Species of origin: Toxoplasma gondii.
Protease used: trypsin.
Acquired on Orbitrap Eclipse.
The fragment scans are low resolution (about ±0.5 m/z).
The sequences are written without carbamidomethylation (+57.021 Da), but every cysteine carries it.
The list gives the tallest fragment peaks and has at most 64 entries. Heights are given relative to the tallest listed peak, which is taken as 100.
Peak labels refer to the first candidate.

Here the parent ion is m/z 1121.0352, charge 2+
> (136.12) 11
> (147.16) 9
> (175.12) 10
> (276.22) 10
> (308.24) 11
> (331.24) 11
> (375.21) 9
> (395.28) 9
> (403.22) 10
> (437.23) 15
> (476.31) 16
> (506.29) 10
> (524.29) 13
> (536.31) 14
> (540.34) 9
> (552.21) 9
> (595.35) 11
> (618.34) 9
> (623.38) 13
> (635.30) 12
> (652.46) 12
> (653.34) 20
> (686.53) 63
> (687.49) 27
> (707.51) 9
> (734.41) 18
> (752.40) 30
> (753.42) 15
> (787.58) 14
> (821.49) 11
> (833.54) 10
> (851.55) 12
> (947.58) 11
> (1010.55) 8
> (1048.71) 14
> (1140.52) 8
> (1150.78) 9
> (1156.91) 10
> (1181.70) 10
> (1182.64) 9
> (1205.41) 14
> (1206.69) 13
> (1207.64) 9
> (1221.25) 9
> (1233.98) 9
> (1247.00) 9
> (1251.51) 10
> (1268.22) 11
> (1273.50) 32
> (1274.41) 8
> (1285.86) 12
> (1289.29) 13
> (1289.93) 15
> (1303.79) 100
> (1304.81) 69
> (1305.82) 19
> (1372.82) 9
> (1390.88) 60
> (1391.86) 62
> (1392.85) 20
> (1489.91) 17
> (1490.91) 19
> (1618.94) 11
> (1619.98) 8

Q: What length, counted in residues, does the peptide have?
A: It has 21 residues.

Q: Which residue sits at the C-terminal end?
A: Lysine (K).

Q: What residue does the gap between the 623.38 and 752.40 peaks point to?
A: The spacing of 129.02 matches glutamate (E), whose residue mass is 129.04.

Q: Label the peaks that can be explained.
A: 147.16 = y1 +K | 276.22 = y2 +E | 476.31 = y4 +TV | 686.53 = y6 +PL | 787.58 = y7 +T | 947.58 = y8 +C | 1048.71 = y9 +T | 1206.69 = y11 +GT | 1303.79 = y12 +P | 652.46 = y12^2 | 1390.88 = y13 +S | 1489.91 = y14 +V | 1618.94 = y15 +E | 403.22 = b4 | 623.38 = b6 +GY | 752.40 = b7 +E | 851.55 = b8 +V | 1372.82 = y13-H2O | 734.41 = b7-H2O | 833.54 = b8-H2O | 595.35 = a6 | 375.21 = y3 or a4 | 136.12 = immonium Y | 687.49 = y6 isotope | 753.42 = b7 isotope | 1207.64 = y11 isotope | 1304.81 = y12 isotope | 1391.86 = y13 isotope | 1619.98 = y15 isotope

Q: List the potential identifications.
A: VTDSGYEVSPGTTCTPLTVEK [99%]